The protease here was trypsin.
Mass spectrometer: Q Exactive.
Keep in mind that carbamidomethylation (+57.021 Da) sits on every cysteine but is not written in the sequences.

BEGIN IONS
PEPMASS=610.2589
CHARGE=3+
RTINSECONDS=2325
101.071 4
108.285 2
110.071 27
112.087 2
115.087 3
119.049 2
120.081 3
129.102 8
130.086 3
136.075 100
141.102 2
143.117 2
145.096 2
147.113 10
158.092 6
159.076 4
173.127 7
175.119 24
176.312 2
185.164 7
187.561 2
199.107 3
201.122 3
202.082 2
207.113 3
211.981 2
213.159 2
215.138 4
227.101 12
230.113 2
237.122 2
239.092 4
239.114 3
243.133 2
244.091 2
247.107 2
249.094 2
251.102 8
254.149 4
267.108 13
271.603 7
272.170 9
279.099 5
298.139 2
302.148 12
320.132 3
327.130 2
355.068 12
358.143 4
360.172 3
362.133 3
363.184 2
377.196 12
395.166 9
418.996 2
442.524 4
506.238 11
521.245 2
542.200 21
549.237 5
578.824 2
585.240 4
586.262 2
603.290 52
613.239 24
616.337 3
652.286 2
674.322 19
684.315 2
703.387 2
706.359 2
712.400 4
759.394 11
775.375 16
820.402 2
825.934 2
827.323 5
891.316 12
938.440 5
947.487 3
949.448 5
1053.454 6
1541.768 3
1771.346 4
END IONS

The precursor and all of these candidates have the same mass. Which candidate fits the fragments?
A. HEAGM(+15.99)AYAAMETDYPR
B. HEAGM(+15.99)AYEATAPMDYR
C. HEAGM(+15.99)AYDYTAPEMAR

C, i.e. HEAGM(+15.99)AYDYTAPEMAR. Matching b and y ions: 8 for A, 7 for B and 15 for C.

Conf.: confident
Peak identities:
imm H	110.07
imm R-NH3	112.09
imm Y	136.08
y(1)-NH3	158.09
y(1)	175.12
int PE-CO	199.11
int PE	227.10
a(2)	239.11
b(2)-H2O	249.09
int YD-CO	251.10
b(2)	267.11
b(5) 2+	271.60
int YD	279.10
int APE	298.14
y(5) 2+	302.15
b(3)-H2O	320.13
int PEM	358.14
y(3)-NH3	360.17
y(3)	377.20
b(4)	395.17
y(4)	506.24
b(5)	542.20
b(6)-CH4SO	549.24
a(6)	585.24
y(5)-NH3	586.26
y(5)	603.29
b(6)	613.24
y(6)	674.32
y(7)	775.38
b(8)	891.32
y(8)	938.44
y(9)	1053.45